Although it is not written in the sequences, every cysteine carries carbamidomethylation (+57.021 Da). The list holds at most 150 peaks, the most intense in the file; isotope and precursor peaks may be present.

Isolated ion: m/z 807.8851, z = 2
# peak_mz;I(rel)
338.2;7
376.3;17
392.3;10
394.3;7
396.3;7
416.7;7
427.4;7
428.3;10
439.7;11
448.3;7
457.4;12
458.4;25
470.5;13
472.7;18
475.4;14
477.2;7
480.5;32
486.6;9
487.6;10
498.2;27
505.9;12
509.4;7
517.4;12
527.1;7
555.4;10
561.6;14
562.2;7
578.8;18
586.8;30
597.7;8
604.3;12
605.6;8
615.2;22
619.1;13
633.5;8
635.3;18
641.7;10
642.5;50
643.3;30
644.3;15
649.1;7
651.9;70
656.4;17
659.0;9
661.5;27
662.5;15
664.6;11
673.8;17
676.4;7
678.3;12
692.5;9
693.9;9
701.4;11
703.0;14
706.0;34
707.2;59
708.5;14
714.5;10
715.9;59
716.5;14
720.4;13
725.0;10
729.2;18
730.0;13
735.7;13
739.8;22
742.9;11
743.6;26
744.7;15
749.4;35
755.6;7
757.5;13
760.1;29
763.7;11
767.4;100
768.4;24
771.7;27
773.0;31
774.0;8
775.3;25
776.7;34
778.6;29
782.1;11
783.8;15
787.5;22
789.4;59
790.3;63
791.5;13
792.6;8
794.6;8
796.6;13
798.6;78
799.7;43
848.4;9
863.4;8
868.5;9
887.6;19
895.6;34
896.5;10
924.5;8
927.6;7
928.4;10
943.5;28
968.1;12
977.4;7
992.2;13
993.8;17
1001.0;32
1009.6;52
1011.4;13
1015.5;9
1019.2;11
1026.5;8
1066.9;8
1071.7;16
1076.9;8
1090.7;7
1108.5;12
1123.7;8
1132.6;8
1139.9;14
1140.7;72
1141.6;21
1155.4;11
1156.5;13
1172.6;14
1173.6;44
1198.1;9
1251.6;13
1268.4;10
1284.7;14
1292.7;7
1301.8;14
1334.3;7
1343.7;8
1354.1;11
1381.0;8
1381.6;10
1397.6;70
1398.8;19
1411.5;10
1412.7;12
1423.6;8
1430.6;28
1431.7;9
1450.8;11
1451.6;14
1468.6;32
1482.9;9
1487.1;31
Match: AIEEYNKYEQEAK
ID confidence: 0.99
Other contenders: none
Modified residues: none; Precursor mass error: -1.0 ppm; Cleavages seen: 10 of 12; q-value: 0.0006; Measured neutral mass: 1613.756 Da
Peak labels: 448.3 -> y7²⁺, 475.4 -> y4, 586.8 -> y9²⁺, 604.3 -> y5, 715.9 -> y11²⁺, 720.4 -> b6, 767.4 -> y6, 768.4 -> y6+i, 798.6 -> precursor-H2O²⁺, 848.4 -> b7, 895.6 -> y7, 896.5 -> y7+i, 1009.6 -> y8, 1123.7 -> b9-NH3, 1140.7 -> b9, 1141.6 -> b9+i, 1172.6 -> y9, 1251.6 -> b10-NH3, 1301.8 -> y10, 1397.6 -> b11, 1430.6 -> y11, 1431.7 -> y11+i, 1451.6 -> b12-NH3, 1468.6 -> b12

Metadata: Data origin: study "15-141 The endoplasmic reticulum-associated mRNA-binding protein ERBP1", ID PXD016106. The sample under study is from Trypanosoma brucei. The sample: material: bloodstream-form cells, affinity-purified protein complexes; extract: tandem affinity purification eluate. Enzyme used for proteolysis: trypsin. The instrument in this experiment was LTQ Orbitrap; ions were fragmented by CID. Low-resolution MS/MS; allow 0.5 m/z on fragment masses.